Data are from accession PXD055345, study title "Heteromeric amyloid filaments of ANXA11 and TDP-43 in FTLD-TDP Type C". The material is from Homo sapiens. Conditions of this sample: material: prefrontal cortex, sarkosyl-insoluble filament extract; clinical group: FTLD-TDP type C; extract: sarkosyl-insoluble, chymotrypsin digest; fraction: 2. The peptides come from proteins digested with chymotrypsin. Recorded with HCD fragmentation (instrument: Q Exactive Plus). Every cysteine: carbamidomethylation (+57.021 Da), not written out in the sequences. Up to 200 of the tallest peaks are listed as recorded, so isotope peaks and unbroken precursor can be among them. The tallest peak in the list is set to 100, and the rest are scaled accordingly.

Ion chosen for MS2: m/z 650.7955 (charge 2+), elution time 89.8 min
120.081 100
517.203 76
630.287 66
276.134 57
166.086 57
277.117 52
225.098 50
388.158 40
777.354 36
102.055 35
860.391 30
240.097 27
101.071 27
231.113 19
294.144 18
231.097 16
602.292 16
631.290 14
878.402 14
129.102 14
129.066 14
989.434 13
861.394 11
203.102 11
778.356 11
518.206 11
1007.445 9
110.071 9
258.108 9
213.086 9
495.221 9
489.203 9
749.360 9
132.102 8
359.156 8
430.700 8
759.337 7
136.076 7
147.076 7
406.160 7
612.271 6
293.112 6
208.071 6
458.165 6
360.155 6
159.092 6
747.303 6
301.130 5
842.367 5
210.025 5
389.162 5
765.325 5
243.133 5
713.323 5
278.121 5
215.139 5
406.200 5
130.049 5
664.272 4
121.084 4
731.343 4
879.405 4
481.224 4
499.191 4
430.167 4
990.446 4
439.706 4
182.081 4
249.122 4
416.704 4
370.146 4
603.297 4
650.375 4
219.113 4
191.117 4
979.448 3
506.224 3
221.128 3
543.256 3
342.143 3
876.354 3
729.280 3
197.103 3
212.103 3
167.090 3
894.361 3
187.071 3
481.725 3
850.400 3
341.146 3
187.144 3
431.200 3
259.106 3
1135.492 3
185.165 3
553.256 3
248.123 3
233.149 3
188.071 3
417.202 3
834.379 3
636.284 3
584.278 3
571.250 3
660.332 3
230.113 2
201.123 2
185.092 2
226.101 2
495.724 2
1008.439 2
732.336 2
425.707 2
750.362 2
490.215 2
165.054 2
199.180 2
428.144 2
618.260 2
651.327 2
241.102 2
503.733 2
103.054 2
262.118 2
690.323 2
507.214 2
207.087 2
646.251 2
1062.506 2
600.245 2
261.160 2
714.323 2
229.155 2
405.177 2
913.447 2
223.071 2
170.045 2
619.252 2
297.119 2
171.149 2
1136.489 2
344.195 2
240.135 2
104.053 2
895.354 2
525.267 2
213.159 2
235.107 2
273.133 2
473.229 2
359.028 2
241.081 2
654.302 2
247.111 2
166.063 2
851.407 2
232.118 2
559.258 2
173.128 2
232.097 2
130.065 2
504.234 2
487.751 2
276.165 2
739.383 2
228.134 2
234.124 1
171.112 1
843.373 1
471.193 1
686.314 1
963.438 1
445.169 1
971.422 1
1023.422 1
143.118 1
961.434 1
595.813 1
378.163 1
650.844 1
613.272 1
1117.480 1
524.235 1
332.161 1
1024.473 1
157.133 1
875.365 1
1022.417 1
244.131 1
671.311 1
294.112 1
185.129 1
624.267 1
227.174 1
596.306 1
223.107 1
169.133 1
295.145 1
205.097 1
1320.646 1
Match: SHYEIFTEQF, 99%
PTMs: none
Chemical formula: C61H81N13O19
Monoisotopic mass: 1299.5772 Da
Mass error: -0.6 ppm
Bonds covered: 8 of 9
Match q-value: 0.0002
Source protein: Ketimine reductase mu-crystallin (CRYM, Q14894)
Measured neutral mass: 1299.576 Da
Residues the ladder does not order: S1-H2
Peak assignments:
  166.086 y1
  294.144 y2
  524.235 y4
  225.098 b2
  388.158 b3
  517.203 b4
  630.287 b5
  777.354 b6
  878.402 b7
  439.706 b7^2
  1007.445 b8
  276.134 y2-18
  277.117 y2-17
  405.177 y3-18
  406.160 y3-17
  506.224 y4-18
  207.087 b2-18
  370.146 b3-18
  499.191 b4-18
  612.271 b5-18
  759.337 b6-18
  860.391 b7-18
  430.700 b7-18^2
  989.434 b8-18
  495.221 b8-18^2
  197.103 a2
  602.292 a5
  749.360 a6
  979.448 a8
  203.102 int(TE-28)
  213.086 int(TE-18)
  215.139 int(EI-28)
  221.128 int(FT-28)
  230.113 int(EQ-28)
  231.097 int(TE)
  231.113 int(FT-18)
  240.097 int(EQ-18)
  243.133 int(EI)
  249.122 int(FT)
  258.108 int(EQ)
  261.160 int(IF)
  273.133 int(HY-28)
  293.112 int(YE)
  301.130 int(HY)
  341.146 int(TEQ-18)
  359.156 int(TEQ)
  360.155 int(FTE-18)
  378.163 int(FTE)
  543.256 int(HYEI)
  101.071 Q immonium
  102.055 E immonium
  110.071 H immonium
  120.081 F immonium
  136.076 Y immonium
  121.084 F immonium iso1
  167.090 y1 iso1
  226.101 b2 iso1
  232.118 int(FT-18) iso1
  241.102 int(EQ-18) iso1
  278.121 y2-17 iso1
  295.145 y2 iso1
  389.162 b3 iso1
  431.200 b7-18^2 iso1
  495.724 b8-18^2 iso1
  518.206 b4 iso1
  603.297 a5 iso1
  613.272 b5-18 iso1
  631.290 b5 iso1
  750.362 a6 iso1
  778.356 b6 iso1
  861.394 b7-18 iso1
  879.405 b7 iso1
  990.446 b8-18 iso1
  1008.439 b8 iso1